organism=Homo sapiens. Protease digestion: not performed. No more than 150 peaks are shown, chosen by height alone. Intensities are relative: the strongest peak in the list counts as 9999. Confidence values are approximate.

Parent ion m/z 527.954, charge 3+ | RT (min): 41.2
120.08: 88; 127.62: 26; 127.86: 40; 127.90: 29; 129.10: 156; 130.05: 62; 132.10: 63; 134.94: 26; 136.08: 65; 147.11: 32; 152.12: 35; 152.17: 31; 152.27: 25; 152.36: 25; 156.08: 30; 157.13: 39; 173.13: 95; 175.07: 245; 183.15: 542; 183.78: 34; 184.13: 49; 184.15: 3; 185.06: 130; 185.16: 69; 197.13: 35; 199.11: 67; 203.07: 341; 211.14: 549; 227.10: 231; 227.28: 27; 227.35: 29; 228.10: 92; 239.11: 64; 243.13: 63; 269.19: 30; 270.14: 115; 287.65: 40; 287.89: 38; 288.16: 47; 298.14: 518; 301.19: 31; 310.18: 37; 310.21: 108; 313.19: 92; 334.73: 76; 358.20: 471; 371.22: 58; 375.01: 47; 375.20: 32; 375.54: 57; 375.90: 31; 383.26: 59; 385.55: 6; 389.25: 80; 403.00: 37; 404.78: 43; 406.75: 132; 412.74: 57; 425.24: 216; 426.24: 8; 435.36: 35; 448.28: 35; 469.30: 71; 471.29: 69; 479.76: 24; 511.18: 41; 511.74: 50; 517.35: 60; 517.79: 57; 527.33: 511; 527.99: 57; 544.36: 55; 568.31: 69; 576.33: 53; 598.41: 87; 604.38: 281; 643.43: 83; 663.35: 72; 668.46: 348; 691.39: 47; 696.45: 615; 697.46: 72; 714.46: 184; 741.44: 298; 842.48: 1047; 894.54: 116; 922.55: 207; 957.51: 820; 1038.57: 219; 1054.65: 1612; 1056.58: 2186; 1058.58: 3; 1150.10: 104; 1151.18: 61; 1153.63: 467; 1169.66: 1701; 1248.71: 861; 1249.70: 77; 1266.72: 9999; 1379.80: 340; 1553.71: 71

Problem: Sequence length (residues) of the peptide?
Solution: A total of 14 residues.

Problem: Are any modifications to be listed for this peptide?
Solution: No modification to report.

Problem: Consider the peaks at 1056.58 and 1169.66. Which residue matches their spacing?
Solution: The gap is 113.08, which matches leucine or isoleucine (L/I), residue mass 113.08.

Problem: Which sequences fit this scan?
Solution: {"DSLPLVDTHSKRTL": "99%"}

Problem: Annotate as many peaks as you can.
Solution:
mz,ion
132.10,y1
389.25,y3
517.35,y4
604.38,y5
741.44,y6
371.22,y6++
842.48,y7
957.51,y8
1056.58,y9
1169.66,y10
1266.72,y11
1379.80,y12
203.07,b2
412.74,y7-H2O++
1038.57,y9-H2O
576.33,y10-H2O++
1248.71,y11-H2O
185.06,b2-H2O
298.14,b3-H2O
175.07,a2
288.16,a3
183.15,internal-LP-CO
211.14,internal-LP
239.11,internal-TH
310.21,internal-PLV
425.24,internal-PLVD
663.35,internal-PLVDTH
184.15,internal-LP-CO M+1
1249.70,y11-H2O M+1

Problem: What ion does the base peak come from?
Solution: Peak at m/z 1266.72, assigned y11: the last 11 residues (PLVDTHSKRTL), charge 1+.

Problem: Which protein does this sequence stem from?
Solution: Vimentin (VIM, P08670), residues 429 to 442.

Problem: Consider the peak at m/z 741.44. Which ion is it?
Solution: It is y6 at m/z 741.44: the last 6 residues (HSKRTL), charge 1+.